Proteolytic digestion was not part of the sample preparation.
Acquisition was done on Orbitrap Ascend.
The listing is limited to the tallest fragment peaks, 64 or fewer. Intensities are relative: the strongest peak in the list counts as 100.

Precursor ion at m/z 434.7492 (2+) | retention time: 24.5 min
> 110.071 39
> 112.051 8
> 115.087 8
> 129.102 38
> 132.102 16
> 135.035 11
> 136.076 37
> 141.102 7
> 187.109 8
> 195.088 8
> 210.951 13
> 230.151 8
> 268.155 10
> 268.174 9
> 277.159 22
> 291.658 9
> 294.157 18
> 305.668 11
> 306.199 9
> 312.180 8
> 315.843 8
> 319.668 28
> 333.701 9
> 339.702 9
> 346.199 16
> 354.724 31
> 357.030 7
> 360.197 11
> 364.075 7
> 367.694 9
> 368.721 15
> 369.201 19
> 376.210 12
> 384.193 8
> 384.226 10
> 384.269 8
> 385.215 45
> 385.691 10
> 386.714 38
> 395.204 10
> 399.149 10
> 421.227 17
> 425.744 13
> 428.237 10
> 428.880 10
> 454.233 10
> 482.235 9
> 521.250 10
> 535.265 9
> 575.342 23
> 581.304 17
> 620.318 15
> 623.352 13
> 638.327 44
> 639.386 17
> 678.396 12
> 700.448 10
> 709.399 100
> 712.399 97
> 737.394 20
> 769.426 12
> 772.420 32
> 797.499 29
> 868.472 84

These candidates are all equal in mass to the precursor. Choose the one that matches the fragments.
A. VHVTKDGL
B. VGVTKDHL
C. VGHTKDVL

Choice C (VGHTKDVL). Number of matched b and y ions: 5 for A, 7 for B and 12 for C.

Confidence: confident, 99%
Fragment annotation: 132.102 = y1 +L, 346.199 = y3 +DV, 575.342 = y5 +TK, 712.399 = y6 +H, 769.426 = y7 +G, 385.215 = y7++, 294.157 = b3 +VGH, 395.204 = b4 +T, 638.327 = b6 +KD, 319.668 = b6++, 737.394 = b7 +V, 369.201 = b7++, 376.210 = y7-H2O++, 620.318 = b6-H2O, 360.197 = b7-H2O++, 129.102 = a2, 709.399 = a7, 425.744 = precursor-H2O++, 482.235 = internal-HTKD, 110.071 = Imm-H